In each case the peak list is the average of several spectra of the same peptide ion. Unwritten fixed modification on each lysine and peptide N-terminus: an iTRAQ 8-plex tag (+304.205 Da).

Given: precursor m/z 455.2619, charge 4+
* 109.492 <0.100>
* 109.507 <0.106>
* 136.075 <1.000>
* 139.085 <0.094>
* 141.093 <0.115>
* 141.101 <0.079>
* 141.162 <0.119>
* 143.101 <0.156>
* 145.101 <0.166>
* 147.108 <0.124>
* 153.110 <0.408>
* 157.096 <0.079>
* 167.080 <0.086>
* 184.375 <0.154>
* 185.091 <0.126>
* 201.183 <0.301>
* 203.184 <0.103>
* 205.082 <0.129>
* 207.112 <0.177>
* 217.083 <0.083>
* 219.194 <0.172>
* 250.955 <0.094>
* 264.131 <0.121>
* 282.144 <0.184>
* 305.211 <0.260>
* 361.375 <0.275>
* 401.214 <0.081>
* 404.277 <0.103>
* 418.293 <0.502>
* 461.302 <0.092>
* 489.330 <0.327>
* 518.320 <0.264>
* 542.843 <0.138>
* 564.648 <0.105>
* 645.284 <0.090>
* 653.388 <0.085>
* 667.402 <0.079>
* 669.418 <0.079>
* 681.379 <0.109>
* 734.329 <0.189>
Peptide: IAYKPPSFTDA
Certainty: high, 90%
Calculated monoisotopic mass: 1817.0185 Da | Share of listed intensity explained: 43% | Backbone bonds with an ion: 4 of 10 | Protein: Ribulose bisphosphate carboxylase small subunit 1B, chloroplastic (RBCS-1B, P10796) | Position in protein: 171-181 | Protein's organism: Arabidopsis thaliana | Order not fixed by the main ion series: Y3-K4, P5-T9, D10-A11
Marked peaks: 136.075 immonium Y, 205.082 y2, 264.131 PPS-H2O internal, 282.144 PPS internal, 305.211 tag ion, 418.293 b1, 489.330 b2, 542.843 b4^2, 645.284 PPSFTD internal, 667.402 AYK internal, 734.329 y7

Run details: The sample was prepared from Arabidopsis thaliana. MS/MS fragmentation: HCD.